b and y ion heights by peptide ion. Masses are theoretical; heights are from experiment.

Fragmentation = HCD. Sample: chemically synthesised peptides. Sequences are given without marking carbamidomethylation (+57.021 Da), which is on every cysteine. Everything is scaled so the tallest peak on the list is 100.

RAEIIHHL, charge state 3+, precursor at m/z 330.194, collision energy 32
[
132.102	4% "y_1";
228.146	30% "b_2";
269.161	54% "y_2";
357.188	100% "b_3";
406.220	16% "y_3";
470.272	21% "b_4";
519.304	3% "y_4";
583.356	6% "b_5";
720.415	7% "b_6"
]

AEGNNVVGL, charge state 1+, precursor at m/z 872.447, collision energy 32
[
189.123	3% "y_2";
201.087	20% "b_2";
258.108	11% "b_3";
288.192	7% "y_3";
372.151	15% "b_4";
486.194	41% "b_5";
585.263	100% "b_6";
684.331	21% "b_7";
741.353	8% "b_8"
]

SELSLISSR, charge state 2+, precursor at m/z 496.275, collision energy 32
[
175.119	5% "y_1";
217.082	81% "b_2";
262.151	5% "y_2";
288.179	1% "y_5++";
330.166	10% "b_3";
349.183	27% "y_3";
417.198	5% "b_4";
462.267	46% "y_4";
530.282	1% "b_5";
575.351	35% "y_5";
662.383	100% "y_6";
775.467	71% "y_7"
]

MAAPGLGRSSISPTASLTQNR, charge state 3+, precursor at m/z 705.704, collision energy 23
[
203.085	27% "b_2";
274.122	37% "b_3";
289.162	2% "y_2";
417.220	4% "y_3";
494.265	47% "y_9++";
518.268	24% "y_4";
521.279	4% "b_11++";
537.781	16% "y_10++";
541.280	4% "b_6";
564.795	12% "b_12++";
613.322	2% "b_13++";
631.352	8% "y_5";
663.845	6% "b_14++";
699.364	6% "b_15++";
718.384	22% "y_6";
742.880	3% "b_16++";
787.916	11% "y_15++";
789.421	14% "y_7";
799.422	2% "b_17++";
844.458	3% "y_16++";
849.946	2% "b_18++";
872.969	9% "y_17++";
890.469	5% "y_8";
913.975	2% "b_19++";
921.495	100% "y_18++";
928.467	2% "b_10";
957.014	25% "y_19++";
987.522	19% "y_9";
992.532	12% "y_20++";
1041.551	9% "b_11";
1074.554	5% "y_10";
1128.583	16% "b_12"
]

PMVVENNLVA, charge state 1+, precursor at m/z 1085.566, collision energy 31
[
229.101	78% "b_2";
328.169	100% "b_3";
427.237	57% "b_4";
556.280	52% "b_5";
670.323	24% "b_6";
784.366	49% "b_7";
897.450	48% "b_8";
996.518	7% "b_9"
]

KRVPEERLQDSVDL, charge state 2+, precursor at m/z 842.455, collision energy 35
[
132.102	3% "y_1";
247.129	5% "y_2";
285.203	17% "b_2";
384.272	10% "b_3";
448.259	7% "b_7++";
568.830	8% "b_9++";
610.367	15% "b_5";
626.344	96% "b_10++";
669.860	6% "b_11++";
719.394	6% "b_12++";
739.410	6% "b_6";
776.908	100% "b_13++";
778.407	14% "y_13++";
945.500	3% "y_8";
1074.543	12% "y_9";
1300.638	15% "y_11";
1399.706	8% "y_12"
]

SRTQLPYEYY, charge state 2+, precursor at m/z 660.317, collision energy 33
[
182.081	31% "y_1";
244.140	2% "b_2";
293.669	2% "b_5++";
342.195	13% "b_6++";
345.145	30% "y_2";
345.188	2% "b_3";
423.727	2% "b_7++";
473.247	12% "b_4";
488.248	4% "b_8++";
586.331	55% "b_5";
683.383	2% "b_6";
734.303	5% "y_5";
846.447	25% "b_7";
975.489	100% "b_8";
1138.553	13% "b_9"
]

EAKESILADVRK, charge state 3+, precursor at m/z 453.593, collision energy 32
[
201.087	1% "b_2";
201.645	7% "y_3++";
259.158	6% "y_4++";
294.677	17% "y_5++";
303.214	5% "y_2";
329.182	3% "b_3";
351.219	14% "y_6++";
402.282	100% "y_3";
451.277	1% "y_8++";
515.798	3% "y_9++";
517.309	46% "y_4";
545.257	13% "b_5";
579.846	4% "y_10++";
588.346	80% "y_5";
658.341	14% "b_6";
701.430	26% "y_6";
771.425	1% "b_7";
901.547	1% "y_8";
1030.589	1% "y_9"
]

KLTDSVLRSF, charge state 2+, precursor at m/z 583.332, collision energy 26
[
166.086	3% "y_1";
242.186	19% "b_2";
253.118	2% "y_2";
343.234	4% "b_3";
409.219	6% "y_3";
457.277	10% "b_8++";
458.261	18% "b_4";
500.793	6% "b_9++";
522.303	11% "y_4";
545.293	2% "b_5";
621.372	6% "y_5";
644.361	4% "b_6";
708.404	34% "y_6";
757.445	3% "b_7";
823.431	21% "y_7";
924.479	100% "y_8";
1037.563	53% "y_9"
]

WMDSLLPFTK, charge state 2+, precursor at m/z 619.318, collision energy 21
[
147.113	3% "y_1";
248.160	2% "y_2";
318.127	32% "b_2";
433.154	9% "b_3";
492.282	44% "y_4";
520.186	3% "b_4";
605.366	24% "y_5";
633.270	7% "b_5";
718.450	8% "y_6";
746.354	14% "b_6";
805.482	16% "y_7";
920.509	100% "y_8";
1051.549	16% "y_9"
]

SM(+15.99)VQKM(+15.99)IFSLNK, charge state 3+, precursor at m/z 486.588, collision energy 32
[
131.081	4% "y_2++";
147.113	68% "y_1";
235.075	94% "b_2";
261.156	85% "y_2";
295.652	2% "b_5++";
304.674	5% "y_5++";
334.143	19% "b_3";
369.170	19% "b_6++";
374.240	26% "y_3";
425.712	3% "b_7++";
461.272	100% "y_4";
462.202	20% "b_4";
498.781	23% "y_8++";
562.810	12% "y_9++";
590.297	32% "b_5";
599.304	6% "b_10++";
608.340	99% "y_5";
612.344	35% "y_10++";
656.325	7% "b_11++";
685.862	3% "y_11++";
721.424	34% "y_6";
737.332	29% "b_6";
850.416	14% "b_7";
868.460	11% "y_7";
996.555	11% "y_8"
]